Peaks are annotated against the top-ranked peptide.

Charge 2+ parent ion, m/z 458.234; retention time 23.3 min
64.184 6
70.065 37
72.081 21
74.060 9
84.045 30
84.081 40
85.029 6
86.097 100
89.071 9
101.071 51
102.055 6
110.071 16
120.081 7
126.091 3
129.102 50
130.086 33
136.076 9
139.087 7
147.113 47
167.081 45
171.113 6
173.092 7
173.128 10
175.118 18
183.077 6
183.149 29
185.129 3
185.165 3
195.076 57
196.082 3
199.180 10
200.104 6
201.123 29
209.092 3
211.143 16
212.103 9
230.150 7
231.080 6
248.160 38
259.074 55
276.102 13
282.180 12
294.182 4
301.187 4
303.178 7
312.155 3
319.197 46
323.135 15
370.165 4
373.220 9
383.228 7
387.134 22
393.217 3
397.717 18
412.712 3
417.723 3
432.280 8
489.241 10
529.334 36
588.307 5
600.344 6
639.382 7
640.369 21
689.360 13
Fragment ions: 70.065 (imm. P), 74.060 (imm. T), 84.045 (a1), 84.081 (imm. K-NH3), 86.097 (imm. L/I), 101.071 (imm. Q), 129.102 (y1-H2O), 130.086 (y1-NH3), 147.113 (y1), 173.092 (int AT), 183.149 (int PI-CO), 185.129 (int IA), 195.076 (b2-CH4SO), 196.082 (b2-CH4SO 13C), 211.143 (int PI), 230.150 (y2-H2O), 231.080 (a2), 248.160 (y2), 259.074 (b2), 276.102 (int M(ox)Q), 282.180 (int PIA), 301.187 (y3-H2O), 319.197 (y3), 323.135 (b3-CH4SO), 383.228 (int PIAT), 387.134 (b3), 432.280 (y4), 529.334 (y5), 639.382 (y6-H2O), 640.369 (y6-NH3)
First choice: (pyro)-QM(ox)QPIATK
Assignment confidence: near certain, 99%
PTMs: cyclisation to pyroglutamate on the N-terminus and oxidation on M2
Chemical formula: C39H66N10O13S
Backbone bonds with an ion: 6 of 7
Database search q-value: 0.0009
Observed mass: 914.453 Da
Stretches of unproven order: Q1-M2

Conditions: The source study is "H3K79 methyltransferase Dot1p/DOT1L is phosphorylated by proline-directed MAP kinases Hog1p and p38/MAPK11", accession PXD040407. Sample from Saccharomyces cerevisiae. The study maps sites on the H3K79 methyltransferase Dot1p that are phosphorylated by the MAP kinase Hog1p, using in vitro kinase assays with dead-kinase controls (Hog1p-K52R, Hog1p-D144A) to rule out co-purified kinases. This entry holds one run: Dot1p purified from a yeast hog1 slt2 double-knockout strain. Sample conditions: material: purified Dot1p protein (gel band). The proteins had been digested by trypsin. MS/MS acquired on Q Exactive HF.